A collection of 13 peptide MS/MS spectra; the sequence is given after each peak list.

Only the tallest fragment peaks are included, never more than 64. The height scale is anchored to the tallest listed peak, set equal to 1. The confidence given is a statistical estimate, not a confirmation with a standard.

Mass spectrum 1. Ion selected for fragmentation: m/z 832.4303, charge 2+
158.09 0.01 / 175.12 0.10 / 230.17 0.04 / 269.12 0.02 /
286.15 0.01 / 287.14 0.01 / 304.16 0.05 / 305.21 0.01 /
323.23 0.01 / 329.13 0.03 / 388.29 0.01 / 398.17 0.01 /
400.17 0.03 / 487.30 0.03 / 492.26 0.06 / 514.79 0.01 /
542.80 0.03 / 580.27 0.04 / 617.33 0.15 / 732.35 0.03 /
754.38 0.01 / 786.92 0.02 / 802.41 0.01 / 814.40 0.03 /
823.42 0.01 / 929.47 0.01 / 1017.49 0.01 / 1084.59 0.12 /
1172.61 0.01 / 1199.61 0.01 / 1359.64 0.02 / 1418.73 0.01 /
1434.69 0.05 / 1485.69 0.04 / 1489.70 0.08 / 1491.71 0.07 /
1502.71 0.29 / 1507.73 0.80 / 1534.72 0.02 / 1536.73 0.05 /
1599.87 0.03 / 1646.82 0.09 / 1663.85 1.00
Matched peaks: 175.12: y1 +R; 492.26: y4 +PGY; 1084.59: y6 +C(+57.02)K(+304.21); 542.80: y6²⁺; 1199.61: y7 +D; 580.27: b2 +(+304.21)-C(+57.02)D; 1172.61: b4 +C(+57.02)K(+304.21); 158.09: y1-NH3; 823.42: parent-H2O²⁺; 1663.85: parent; 305.21: intact tag
Proposed peptides:
#1 (+304.21)-C(+57.02)DC(+57.02)K(+304.21)PGYR | 90%
Share of listed intensity explained: 40% | Protein's organism: Python bivittatus | Neutral mass: 1662.846 Da

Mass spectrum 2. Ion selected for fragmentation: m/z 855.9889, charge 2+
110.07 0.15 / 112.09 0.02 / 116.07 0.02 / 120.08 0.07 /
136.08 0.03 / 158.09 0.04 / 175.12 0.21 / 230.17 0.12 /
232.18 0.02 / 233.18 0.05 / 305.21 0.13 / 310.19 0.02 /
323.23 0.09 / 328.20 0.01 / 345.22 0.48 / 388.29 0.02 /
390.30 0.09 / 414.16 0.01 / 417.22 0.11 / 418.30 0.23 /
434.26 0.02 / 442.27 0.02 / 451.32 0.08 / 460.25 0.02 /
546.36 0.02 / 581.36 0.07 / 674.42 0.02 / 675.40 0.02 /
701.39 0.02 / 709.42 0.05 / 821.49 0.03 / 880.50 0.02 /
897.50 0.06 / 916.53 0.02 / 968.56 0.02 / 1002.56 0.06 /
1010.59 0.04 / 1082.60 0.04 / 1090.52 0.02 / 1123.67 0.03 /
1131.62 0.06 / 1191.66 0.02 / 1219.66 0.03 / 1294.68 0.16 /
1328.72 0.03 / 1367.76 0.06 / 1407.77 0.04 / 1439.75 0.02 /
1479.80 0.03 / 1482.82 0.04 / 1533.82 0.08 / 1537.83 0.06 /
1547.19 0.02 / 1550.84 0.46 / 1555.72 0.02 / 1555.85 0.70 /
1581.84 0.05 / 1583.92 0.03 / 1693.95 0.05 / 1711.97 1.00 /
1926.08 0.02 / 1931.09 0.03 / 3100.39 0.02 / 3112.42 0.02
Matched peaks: 175.12: y1 +R; 345.22: y3 +GL; 460.25: y4 +D; 701.39: y6 +LQ; 1002.56: y9 +STL; 418.30: b1 +(+304.21)-L; 581.36: b2 +Y; 709.42: b3 +Q; 897.50: b5 +ST; 1010.59: b6 +L; 1123.67: b7 +L; 158.09: y1-NH3; 328.20: y3-NH3; 390.30: a1; 112.09: immonium R-NH3; 136.08: immonium Y; 305.21: intact tag
Proposed peptides:
#1 (+304.21)-LYQSTLLQDGLR | 99%
Share of listed intensity explained: 28% | Protein's organism: Python bivittatus | Neutral mass: 1709.963 Da

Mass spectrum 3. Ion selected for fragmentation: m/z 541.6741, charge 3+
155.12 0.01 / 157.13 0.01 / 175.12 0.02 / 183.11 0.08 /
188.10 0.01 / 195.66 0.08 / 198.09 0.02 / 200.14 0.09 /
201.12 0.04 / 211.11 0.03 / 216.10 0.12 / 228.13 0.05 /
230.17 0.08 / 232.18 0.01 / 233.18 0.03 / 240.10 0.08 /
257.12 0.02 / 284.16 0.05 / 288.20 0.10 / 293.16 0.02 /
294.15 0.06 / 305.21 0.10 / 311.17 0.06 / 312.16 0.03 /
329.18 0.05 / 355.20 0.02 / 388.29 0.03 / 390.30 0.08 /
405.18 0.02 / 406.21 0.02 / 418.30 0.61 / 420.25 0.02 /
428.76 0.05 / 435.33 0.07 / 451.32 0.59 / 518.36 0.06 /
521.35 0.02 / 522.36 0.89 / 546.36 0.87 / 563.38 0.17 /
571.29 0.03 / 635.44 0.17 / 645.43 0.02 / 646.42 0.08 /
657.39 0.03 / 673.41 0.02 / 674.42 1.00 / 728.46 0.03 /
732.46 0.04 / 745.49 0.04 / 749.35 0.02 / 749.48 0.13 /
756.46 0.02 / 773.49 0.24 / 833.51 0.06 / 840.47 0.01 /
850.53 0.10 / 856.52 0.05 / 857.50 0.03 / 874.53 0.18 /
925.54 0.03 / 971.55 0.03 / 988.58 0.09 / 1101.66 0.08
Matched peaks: 451.32: y1 +K(+304.21); 522.36: y2 +A; 635.44: y3 +L; 749.48: y4 +N; 850.53: y5 +T; 418.30: b1 +(+304.21)-I; 546.36: b2 +Q; 674.42: b3 +Q; 773.49: b4 +V; 874.53: b5 +T; 988.58: b6 +N; 1101.66: b7 +L; 732.46: y4-NH3; 833.51: y5-NH3; 657.39: b3-NH3; 756.46: b4-NH3; 856.52: b5-H2O; 857.50: b5-NH3; 971.55: b6-NH3; 390.30: a1; 518.36: a2; 646.42: a3; 745.49: a4; 183.11: internal-VT-H2O; 188.10: internal-TN-CO; 198.09: internal-TN-H2O; 200.14: internal-QV-CO; 201.12: internal-VT; 216.10: internal-TN; 228.13: internal-QV; 257.12: internal-QQ; 311.17: internal-QVT-H2O; 329.18: internal-QVT; 305.21: intact tag
Proposed peptides:
#1 (+304.21)-IQQVTNLAK(+304.21) | 99%
Share of listed intensity explained: 84% | Protein's organism: Python bivittatus | Neutral mass: 1622.000 Da

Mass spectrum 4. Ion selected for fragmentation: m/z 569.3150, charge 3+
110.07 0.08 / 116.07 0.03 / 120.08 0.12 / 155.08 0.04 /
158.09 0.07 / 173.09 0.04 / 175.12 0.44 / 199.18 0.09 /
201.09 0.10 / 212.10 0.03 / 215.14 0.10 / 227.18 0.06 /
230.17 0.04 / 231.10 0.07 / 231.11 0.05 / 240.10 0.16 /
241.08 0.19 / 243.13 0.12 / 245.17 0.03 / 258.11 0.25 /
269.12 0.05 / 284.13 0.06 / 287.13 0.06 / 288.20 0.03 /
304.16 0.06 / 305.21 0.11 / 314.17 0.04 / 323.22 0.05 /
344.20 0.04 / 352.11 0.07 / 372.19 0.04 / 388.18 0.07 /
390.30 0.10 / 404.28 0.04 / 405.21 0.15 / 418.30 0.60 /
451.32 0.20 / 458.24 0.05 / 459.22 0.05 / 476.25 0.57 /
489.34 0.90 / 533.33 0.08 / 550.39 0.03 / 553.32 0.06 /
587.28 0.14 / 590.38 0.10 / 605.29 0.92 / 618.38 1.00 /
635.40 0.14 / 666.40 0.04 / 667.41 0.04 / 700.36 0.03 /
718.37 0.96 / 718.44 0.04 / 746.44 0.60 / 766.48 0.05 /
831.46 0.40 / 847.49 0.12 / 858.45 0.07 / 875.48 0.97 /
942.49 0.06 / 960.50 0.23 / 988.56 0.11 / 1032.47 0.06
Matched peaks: 175.12: y1 +R; 304.16: y2 +E; 405.21: y3 +T; 476.25: y4 +A; 605.29: y5 +E; 718.37: y6 +L; 831.46: y7 +L; 960.50: y8 +E; 418.30: b1 +(+304.21)-L; 489.34: b2 +A; 618.38: b3 +E; 746.44: b4 +Q; 875.48: b5 +E; 988.56: b6 +L; 158.09: y1-NH3; 287.13: y2-NH3; 388.18: y3-NH3; 458.24: y4-H2O; 459.22: y4-NH3; 587.28: y5-H2O; 700.36: y6-H2O; 942.49: y8-H2O; 858.45: b5-NH3; 390.30: a1; 590.38: a3; 718.44: a4; 847.49: a5; 155.08: internal-AT-H2O; 173.09: internal-AT; 199.18: internal-LL-CO; 201.09: internal-AE; 215.14: internal-EL-CO; 227.18: internal-LL; 231.10: internal-TE; 240.10: internal-EQ-H2O; 243.13: internal-EL; 258.11: internal-EQ; 314.17: internal-LEA; 305.21: intact tag
Proposed peptides:
#1 (+304.21)-LAEQELLEATER | 99%
Share of listed intensity explained: 86% | Protein's organism: Python bivittatus | Neutral mass: 1704.923 Da

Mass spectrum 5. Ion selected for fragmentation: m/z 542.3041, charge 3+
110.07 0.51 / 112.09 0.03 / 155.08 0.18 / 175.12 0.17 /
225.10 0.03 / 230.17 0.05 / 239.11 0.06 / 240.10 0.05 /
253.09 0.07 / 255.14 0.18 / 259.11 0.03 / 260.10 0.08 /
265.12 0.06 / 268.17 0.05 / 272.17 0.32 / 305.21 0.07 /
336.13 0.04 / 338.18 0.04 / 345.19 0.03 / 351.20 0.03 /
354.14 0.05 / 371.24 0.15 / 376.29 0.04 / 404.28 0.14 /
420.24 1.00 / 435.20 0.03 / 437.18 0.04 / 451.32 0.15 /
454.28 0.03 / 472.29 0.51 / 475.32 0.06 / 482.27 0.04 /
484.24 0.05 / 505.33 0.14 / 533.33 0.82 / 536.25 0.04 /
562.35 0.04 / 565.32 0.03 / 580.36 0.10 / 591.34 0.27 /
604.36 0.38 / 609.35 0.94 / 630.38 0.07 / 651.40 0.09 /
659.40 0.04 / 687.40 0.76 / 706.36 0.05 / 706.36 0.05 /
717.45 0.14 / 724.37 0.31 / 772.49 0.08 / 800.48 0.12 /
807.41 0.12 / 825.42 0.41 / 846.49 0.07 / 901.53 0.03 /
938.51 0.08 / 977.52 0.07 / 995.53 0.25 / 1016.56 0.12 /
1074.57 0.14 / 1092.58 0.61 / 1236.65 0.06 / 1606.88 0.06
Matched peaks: 175.12: y1 +R; 272.17: y2 +P; 371.24: y3 +V; 472.29: y4 +T; 609.35: y5 +H; 724.37: y6 +D; 825.42: y7 +T; 938.51: y8 +L; 995.53: y9 +G; 1092.58: y10 +P; 420.24: b1 +(+304.21)-D; 533.33: b2 +I; 630.38: b3 +P; 687.40: b4 +G; 800.48: b5 +L; 901.53: b6 +T; 1016.56: b7 +D; 255.14: y2-NH3; 454.28: y4-H2O; 591.34: y5-H2O; 706.36: y6-H2O; 807.41: y7-H2O; 977.52: y9-H2O; 1074.57: y10-H2O; 1236.65: b9-H2O; 505.33: a2; 659.40: a4; 772.49: a5; 155.08: internal-PG; 225.10: internal-DH-CO; 239.11: internal-HT; 253.09: internal-DH; 268.17: internal-IPG; 336.13: internal-TDH-H2O; 338.18: internal-HTV; 354.14: internal-TDH; 484.24: internal-PGLTD; 110.07: immonium H; 112.09: immonium R-NH3; 305.21: intact tag
Proposed peptides:
#1 (+304.21)-DIPGLTDHTVPR | 99%
Share of listed intensity explained: 83% | Protein's organism: Python bivittatus | Neutral mass: 1623.890 Da

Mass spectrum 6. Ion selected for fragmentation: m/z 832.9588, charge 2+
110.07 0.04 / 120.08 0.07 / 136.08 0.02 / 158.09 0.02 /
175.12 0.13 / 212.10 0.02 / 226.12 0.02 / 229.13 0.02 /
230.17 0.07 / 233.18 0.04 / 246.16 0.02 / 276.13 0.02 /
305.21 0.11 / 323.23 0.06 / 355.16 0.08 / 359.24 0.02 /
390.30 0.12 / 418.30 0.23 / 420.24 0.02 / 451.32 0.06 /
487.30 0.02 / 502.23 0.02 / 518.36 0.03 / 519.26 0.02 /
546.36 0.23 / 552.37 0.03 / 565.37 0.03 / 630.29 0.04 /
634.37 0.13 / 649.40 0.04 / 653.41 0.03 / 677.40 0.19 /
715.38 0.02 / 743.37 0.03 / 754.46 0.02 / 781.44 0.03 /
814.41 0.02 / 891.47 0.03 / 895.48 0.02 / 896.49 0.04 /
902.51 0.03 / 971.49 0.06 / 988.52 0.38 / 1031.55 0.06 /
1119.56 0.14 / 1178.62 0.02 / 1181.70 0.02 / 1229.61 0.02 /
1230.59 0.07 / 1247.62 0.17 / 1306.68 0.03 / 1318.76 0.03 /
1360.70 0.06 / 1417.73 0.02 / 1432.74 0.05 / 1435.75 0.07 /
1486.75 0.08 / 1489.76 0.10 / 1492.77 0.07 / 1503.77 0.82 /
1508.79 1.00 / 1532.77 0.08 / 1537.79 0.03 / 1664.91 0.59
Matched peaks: 175.12: y1 +R; 246.16: y2 +A; 359.24: y3 +L; 487.30: y4 +Q; 634.37: y5 +F; 891.47: y8 +GAE; 988.52: y9 +P; 1119.56: y10 +M; 1247.62: y11 +Q; 418.30: b1 +(+304.21)-L; 546.36: b2 +Q; 677.40: b3 +M; 902.51: b6 +PGA; 1031.55: b7 +E; 1178.62: b8 +F; 1306.68: b9 +Q; 158.09: y1-NH3; 229.13: y2-NH3; 971.49: y9-NH3; 1229.61: y11-H2O; 1230.59: y11-NH3; 390.30: a1; 518.36: a2; 649.40: a3; 1664.91: parent; 226.12: internal-PGA; 355.16: internal-PGAE; 502.23: internal-PGAEF; 630.29: internal-PGAEFQ; 120.08: immonium F; 305.21: intact tag
Proposed peptides:
#1 (+304.21)-LQMPGAEFQLAR | 99%
Share of listed intensity explained: 50% | Protein's organism: Python bivittatus | Neutral mass: 1663.903 Da

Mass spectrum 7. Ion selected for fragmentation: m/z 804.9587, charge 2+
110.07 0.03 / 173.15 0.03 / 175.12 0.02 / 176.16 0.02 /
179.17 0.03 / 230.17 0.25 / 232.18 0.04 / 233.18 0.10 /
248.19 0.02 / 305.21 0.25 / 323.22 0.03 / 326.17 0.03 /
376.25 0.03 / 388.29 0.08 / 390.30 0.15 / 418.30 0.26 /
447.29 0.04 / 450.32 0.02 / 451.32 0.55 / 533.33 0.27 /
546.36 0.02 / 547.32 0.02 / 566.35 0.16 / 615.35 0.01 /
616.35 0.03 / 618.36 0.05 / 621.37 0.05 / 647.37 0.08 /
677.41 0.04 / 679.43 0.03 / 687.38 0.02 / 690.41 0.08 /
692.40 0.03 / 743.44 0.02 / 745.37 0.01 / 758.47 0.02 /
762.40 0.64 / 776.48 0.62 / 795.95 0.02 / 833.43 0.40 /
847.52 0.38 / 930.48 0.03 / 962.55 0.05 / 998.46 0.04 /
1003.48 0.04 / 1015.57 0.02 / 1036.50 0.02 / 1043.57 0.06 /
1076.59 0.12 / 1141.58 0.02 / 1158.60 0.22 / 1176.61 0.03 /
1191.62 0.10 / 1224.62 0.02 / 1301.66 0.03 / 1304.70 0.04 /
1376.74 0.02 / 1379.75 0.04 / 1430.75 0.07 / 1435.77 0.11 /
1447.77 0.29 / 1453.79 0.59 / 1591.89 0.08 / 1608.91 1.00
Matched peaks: 451.32: y1 +K(+304.21); 566.35: y2 +D; 679.43: y3 +L; 776.48: y4 +P; 847.52: y5 +A; 962.55: y6 +D; 1076.59: y7 +N; 1191.62: y8 +D; 418.30: b1 +(+304.21)-I; 533.33: b2 +D; 647.37: b3 +N; 762.40: b4 +D; 833.43: b5 +A; 930.48: b6 +P; 1043.57: b7 +L; 1158.60: b8 +D; 758.47: y4-H2O; 745.37: b4-NH3; 1141.58: b8-NH3; 390.30: a1; 1015.57: a7; 795.95: parent-H2O²⁺; 1608.91: parent; 326.17: internal-PLD; 305.21: intact tag
Proposed peptides:
#1 (+304.21)-IDNDAPLDK(+304.21) | 99%
Share of listed intensity explained: 69% | Protein's organism: Python bivittatus | Neutral mass: 1607.903 Da

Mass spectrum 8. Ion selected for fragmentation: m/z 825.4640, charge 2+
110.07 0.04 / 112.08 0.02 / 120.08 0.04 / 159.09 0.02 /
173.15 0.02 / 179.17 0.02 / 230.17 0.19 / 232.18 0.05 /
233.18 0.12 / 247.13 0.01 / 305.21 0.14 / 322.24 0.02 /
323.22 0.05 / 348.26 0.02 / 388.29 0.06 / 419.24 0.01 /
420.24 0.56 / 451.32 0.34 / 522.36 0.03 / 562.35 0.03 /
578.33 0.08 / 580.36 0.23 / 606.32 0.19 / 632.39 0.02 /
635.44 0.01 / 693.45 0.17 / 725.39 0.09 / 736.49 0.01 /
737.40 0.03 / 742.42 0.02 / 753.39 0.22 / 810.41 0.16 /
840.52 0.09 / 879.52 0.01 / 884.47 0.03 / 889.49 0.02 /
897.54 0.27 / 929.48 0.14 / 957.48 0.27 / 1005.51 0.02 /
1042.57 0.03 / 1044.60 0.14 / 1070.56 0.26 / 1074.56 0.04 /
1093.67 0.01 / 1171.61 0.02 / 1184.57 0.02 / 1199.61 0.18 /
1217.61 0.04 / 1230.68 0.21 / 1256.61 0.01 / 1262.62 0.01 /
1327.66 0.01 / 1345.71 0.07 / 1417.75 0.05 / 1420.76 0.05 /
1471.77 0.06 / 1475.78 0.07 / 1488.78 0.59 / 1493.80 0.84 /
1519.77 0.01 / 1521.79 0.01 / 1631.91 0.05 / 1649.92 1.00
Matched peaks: 451.32: y1 +K(+304.21); 580.36: y2 +E; 693.45: y3 +L; 840.52: y4 +F; 897.54: y5 +G; 1044.60: y6 +F; 1230.68: y7 +W; 420.24: b1 +(+304.21)-D; 606.32: b2 +W; 753.39: b3 +F; 810.41: b4 +G; 957.48: b5 +F; 1070.56: b6 +L; 1199.61: b7 +E; 562.35: y2-H2O; 879.52: y5-H2O; 578.33: a2; 725.39: a3; 929.48: a5; 1042.57: a6; 1171.61: a7; 1649.92: parent; 120.08: immonium F; 159.09: immonium W; 305.21: intact tag
Proposed peptides:
#1 (+304.21)-DWFGFLEK(+304.21) | 99%
Share of listed intensity explained: 64% | Protein's organism: Python bivittatus | Neutral mass: 1648.913 Da

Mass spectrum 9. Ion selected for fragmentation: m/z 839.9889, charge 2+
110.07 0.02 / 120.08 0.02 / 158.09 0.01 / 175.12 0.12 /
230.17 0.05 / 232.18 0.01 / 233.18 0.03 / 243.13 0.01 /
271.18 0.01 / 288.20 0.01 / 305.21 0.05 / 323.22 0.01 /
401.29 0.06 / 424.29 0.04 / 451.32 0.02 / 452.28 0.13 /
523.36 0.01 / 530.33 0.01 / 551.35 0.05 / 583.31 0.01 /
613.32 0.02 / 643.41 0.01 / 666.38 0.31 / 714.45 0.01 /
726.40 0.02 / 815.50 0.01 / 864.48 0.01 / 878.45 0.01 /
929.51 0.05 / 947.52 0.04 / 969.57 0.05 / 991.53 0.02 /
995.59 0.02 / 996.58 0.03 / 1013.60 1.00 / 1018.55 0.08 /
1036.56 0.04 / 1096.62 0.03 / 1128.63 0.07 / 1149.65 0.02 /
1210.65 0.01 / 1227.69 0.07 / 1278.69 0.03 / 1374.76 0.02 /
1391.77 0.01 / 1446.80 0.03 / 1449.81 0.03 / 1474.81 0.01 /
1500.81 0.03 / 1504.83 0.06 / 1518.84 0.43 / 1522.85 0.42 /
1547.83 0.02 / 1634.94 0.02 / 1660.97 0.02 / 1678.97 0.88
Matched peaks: 175.12: y1 +R; 288.20: y2 +L; 401.29: y3 +L; 530.33: y4 +E; 643.41: y5 +L; 714.45: y6 +A; 815.50: y7 +T; 1013.60: y9 +PT; 1128.63: y10 +D; 1227.69: y11 +V; 452.28: b1 +(+304.21)-F; 551.35: b2 +V; 666.38: b3 +D; 864.48: b5 +PT; 1036.56: b7 +TA; 1149.65: b8 +L; 1278.69: b9 +E; 1391.77: b10 +L; 158.09: y1-NH3; 271.18: y2-NH3; 995.59: y9-H2O; 996.58: y9-NH3; 947.52: b6-H2O; 1018.55: b7-H2O; 424.29: a1; 523.36: a2; 1678.97: parent; 243.13: internal-LE; 613.32: internal-PTTALE; 120.08: immonium F; 305.21: intact tag
Proposed peptides:
#1 (+304.21)-FVDPTTALELLR | 99%
Share of listed intensity explained: 69% | Protein's organism: Python bivittatus | Neutral mass: 1677.963 Da

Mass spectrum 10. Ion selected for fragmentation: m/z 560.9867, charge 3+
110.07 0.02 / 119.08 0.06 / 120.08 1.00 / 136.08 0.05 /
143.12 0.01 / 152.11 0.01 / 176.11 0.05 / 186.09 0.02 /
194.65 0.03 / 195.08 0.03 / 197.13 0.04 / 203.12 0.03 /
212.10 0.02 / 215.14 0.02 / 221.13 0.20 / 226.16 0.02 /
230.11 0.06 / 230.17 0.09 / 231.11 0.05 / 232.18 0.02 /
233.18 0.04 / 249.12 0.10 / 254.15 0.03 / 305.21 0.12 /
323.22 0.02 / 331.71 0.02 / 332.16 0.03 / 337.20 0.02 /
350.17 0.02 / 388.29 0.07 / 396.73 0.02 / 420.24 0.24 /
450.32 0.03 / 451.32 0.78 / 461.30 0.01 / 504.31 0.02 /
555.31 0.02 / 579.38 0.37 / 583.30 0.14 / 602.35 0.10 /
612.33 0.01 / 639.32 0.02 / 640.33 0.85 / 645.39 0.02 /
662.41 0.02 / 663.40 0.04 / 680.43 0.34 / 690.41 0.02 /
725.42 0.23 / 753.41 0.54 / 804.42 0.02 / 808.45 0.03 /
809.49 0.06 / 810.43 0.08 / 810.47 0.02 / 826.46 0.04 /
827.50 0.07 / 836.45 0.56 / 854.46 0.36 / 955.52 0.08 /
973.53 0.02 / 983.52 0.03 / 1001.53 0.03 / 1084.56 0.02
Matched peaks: 451.32: y1 +K(+304.21); 226.16: y1²⁺; 579.38: y2 +Q; 680.43: y3 +T; 827.50: y4 +F; 420.24: b1 +(+304.21)-D; 583.30: b2 +Y; 640.33: b3 +G; 753.41: b4 +L; 854.46: b5 +T; 1001.53: b6 +F; 662.41: y3-H2O; 663.40: y3-NH3; 331.71: y3-H2O²⁺; 809.49: y4-H2O; 810.47: y4-NH3; 836.45: b5-H2O; 983.52: b6-H2O; 1084.56: b7-H2O; 612.33: a3; 725.42: a4; 826.46: a5; 973.53: a6; 555.31: parent-NH3³⁺; 197.13: internal-LT-H2O; 212.10: internal-TQ-H2O; 215.14: internal-LT; 221.13: internal-TF-CO; 230.11: internal-TQ; 231.11: internal-TF-H2O; 249.12: internal-TF; 332.16: internal-TFT-H2O; 350.17: internal-TFT; 120.08: immonium F; 136.08: immonium Y; 305.21: intact tag
Proposed peptides:
#1 (+304.21)-DYGLTFTQK(+304.21) | 99%
Share of listed intensity explained: 87% | Protein's organism: Python bivittatus | Neutral mass: 1679.938 Da

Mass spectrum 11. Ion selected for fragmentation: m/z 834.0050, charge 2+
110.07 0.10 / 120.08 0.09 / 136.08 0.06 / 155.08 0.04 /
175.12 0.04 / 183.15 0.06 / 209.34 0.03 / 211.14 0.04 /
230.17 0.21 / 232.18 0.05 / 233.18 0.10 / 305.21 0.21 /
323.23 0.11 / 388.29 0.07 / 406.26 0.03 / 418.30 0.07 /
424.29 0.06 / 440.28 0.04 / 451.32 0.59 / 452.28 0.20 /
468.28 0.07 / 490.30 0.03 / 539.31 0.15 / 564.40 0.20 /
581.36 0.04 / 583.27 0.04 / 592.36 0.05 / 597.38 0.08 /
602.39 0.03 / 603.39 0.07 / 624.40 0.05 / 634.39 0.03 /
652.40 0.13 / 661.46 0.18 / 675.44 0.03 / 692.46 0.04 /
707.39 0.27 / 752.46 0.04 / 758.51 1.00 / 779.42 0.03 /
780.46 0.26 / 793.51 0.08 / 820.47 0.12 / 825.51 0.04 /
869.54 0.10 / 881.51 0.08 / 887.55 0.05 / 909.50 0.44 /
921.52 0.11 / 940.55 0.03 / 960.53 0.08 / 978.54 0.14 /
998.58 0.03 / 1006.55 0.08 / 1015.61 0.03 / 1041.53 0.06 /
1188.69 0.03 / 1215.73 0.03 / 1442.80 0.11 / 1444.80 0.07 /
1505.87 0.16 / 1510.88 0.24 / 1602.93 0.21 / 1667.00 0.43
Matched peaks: 451.32: y1 +K(+304.21); 564.40: y2 +L; 661.46: y3 +P; 758.51: y4 +P; 887.55: y5 +E; 1015.61: y6 +Q; 1215.73: y8 +SL; 452.28: b1 +(+304.21)-F; 539.31: b2 +S; 652.40: b3 +L; 780.46: b4 +Q; 909.50: b5 +E; 1006.55: b6 +P; 869.54: y5-H2O; 998.58: y6-NH3; 634.39: b3-H2O; 424.29: a1; 624.40: a3; 752.46: a4; 881.51: a5; 1667.00: parent; 183.15: internal-PL-CO; 211.14: internal-PL; 120.08: immonium F; 305.21: intact tag
Proposed peptides:
#1 (+304.21)-FSLQEPPLK(+304.21) | 99%
Share of listed intensity explained: 58% | Protein's organism: Python bivittatus | Neutral mass: 1665.995 Da

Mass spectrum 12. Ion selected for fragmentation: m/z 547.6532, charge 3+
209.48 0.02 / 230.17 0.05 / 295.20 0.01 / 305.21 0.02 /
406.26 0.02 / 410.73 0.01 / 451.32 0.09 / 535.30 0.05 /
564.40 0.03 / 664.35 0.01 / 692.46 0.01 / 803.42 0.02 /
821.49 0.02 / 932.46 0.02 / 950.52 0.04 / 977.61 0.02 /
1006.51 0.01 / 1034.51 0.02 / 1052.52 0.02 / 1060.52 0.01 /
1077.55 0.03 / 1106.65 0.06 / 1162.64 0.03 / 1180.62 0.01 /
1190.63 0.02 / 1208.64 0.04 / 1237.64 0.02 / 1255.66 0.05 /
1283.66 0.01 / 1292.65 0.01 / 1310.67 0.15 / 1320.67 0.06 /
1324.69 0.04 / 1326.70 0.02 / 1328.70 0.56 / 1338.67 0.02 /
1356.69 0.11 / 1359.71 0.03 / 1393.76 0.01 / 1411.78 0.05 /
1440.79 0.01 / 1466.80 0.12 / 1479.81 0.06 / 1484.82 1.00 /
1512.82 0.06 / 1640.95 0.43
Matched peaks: 451.32: y1 +K(+304.21); 564.40: y2 +I; 692.46: y3 +Q; 977.61: y5 +RE; 1106.65: y6 +E; 406.26: b1 +(+304.21)-T; 535.30: b2 +E; 664.35: b3 +E; 410.73: b4²⁺ +R; 1077.55: b6 +EQ; 1190.63: b7 +I; 803.42: b4-NH3; 932.46: b5-NH3; 1060.52: b6-NH3; 1162.64: a7; 1640.95: parent; 305.21: intact tag
Proposed peptides:
#1 (+304.21)-TEEREQIK(+304.21) | 90%
Share of listed intensity explained: 25% | Protein's organism: Homo sapiens | Neutral mass: 1639.938 Da

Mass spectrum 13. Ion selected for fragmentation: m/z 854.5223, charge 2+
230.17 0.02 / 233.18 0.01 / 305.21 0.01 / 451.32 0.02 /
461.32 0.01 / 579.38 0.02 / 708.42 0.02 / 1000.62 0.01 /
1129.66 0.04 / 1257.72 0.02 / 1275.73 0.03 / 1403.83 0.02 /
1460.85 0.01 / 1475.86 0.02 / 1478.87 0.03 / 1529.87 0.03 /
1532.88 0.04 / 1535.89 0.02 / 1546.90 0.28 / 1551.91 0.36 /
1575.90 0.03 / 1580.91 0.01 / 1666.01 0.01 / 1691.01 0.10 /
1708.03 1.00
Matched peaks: 451.32: y1 +K(+304.21); 579.38: y2 +Q; 708.42: y3 +E; 461.32: b1 +(+304.21)-R; 1000.62: b6; 1129.66: b7 +E; 1257.72: b8 +Q; 1708.03: parent; 305.21: intact tag
Proposed peptides:
#1 (+304.21)-RIQQAVEQK(+304.21) | 90%
Share of listed intensity explained: 53% | Protein's organism: Python bivittatus | Neutral mass: 1707.030 Da

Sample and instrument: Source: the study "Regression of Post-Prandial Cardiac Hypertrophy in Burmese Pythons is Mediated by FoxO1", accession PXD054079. The analysed material came from Python bivittatus. For digestion, trypsin was used. Measurements were performed with Q Exactive HF-X as the instrument. The peak lists were processed by MaxQuant, which moves fragments of known charge to their 1+ m/z.